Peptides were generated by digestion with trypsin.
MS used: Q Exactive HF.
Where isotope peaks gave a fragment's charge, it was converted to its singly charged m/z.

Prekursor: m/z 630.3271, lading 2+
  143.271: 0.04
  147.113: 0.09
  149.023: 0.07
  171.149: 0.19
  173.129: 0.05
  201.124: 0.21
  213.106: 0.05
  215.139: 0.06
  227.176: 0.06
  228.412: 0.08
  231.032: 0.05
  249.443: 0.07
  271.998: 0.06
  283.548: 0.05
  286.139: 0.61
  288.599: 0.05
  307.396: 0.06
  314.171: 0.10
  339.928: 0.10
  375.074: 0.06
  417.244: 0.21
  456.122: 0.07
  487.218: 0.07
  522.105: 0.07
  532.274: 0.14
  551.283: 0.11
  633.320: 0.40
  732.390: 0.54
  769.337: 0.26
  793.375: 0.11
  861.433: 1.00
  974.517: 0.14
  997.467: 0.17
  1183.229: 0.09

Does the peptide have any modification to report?
Nope.

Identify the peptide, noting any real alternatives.
#1 GDLLEVTDGNVK	0.99

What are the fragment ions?
147.113	y1
173.129	VT-28 internal
201.124	VT internal
227.176	LL internal
286.139	b3
417.244	y4
532.274	y5
633.320	y6
732.390	y7
861.433	y8
974.517	y9